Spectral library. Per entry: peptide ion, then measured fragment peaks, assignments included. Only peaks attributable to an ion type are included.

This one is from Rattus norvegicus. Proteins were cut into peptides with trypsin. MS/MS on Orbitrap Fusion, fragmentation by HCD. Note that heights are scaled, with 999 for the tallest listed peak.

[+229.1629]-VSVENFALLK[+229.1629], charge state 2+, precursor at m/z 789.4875
120.081	79	imm(F)
230.170	999	tag ion
301.244	205	a1
329.239	172	b1
376.276	287	y1
388.276	45	a2
416.271	209	b2
487.344	72	a3
489.360	139	y2
515.340	74	b3
602.444	69	y3
616.388	34	a4
644.382	163	b4
673.482	80	y4
730.429	39	a5
758.425	189	b5
877.498	69	a6
905.493	125	b6
934.595	30	y6
948.537	44	a7
976.530	164	b7
1063.636	53	y7
1089.614	77	b8
1202.697	33	b9
1249.737	55	y9
Probability correct: 0.99

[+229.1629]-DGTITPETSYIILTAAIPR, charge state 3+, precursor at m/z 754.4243
136.076	648	imm(Y)
175.119	188	y1
226.119	105	int TAA-H2O
230.170	999	tag ion
244.130	96	int TAA
255.146	293	y2-NH3
272.172	186	y2
310.140	145	int TPE-H2O
328.151	112	int TPE
345.199	107	b1
456.292	114	y4
503.268	253	b3
527.331	105	y5
616.353	204	b4
628.379	147	y6
699.390	144	b5-H2O
717.400	772	b5
741.462	221	y7
854.548	361	y8
967.631	154	y9
1113.562	149	b9-H2O
1131.571	142	b9
Probability correct: 0.99

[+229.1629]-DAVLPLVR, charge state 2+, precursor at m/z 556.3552
158.092	82	y1-NH3
175.119	478	y1
183.149	119	int LP-CO
211.144	138	int LP
230.170	472	tag ion
257.161	118	y2-NH3
274.187	49	y2
310.213	75	int VLP
317.202	59	a1
345.198	235	b1
370.246	28	y3-NH3
388.240	79	a2
416.235	288	b2
467.298	226	y4-NH3
484.324	177	y4
487.308	150	a3
515.303	729	b3
580.382	38	y5-NH3
597.408	83	y5
600.393	74	a4
628.387	999	b4
696.477	72	y6
725.440	106	b5
767.513	567	y7
810.529	49	a6
838.524	213	b6
Probability correct: 0.99

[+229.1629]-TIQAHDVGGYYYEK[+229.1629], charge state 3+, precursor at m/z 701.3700
136.076	271	imm(Y)
181.108	111	int AH-CO
209.103	55	int AH
230.170	481	tag ion
253.093	227	int HD
278.114	24	int GGY
303.223	43	a1
324.130	97	int AHD
331.218	196	b1
376.276	304	y1
390.733	230	b5++
416.308	81	a2
426.292	33	b2-H2O
439.240	51	b6-H2O++
439.734	58	b6-NH3++
444.302	357	b2
448.246	999	b6++
487.308	41	y2-H2O
497.780	63	b7++
505.319	241	y2
526.291	90	b8++
544.366	119	a3
554.801	106	b9++
572.361	876	b3
615.403	174	a4
626.372	39	b4-NH3
643.398	802	b4
668.382	266	y3
752.462	30	a5
780.457	25	b5
831.445	143	y4
895.484	63	b6
994.509	28	y5
1051.531	30	y6
1108.551	87	y7
1322.645	24	y9
Probability correct: 0.99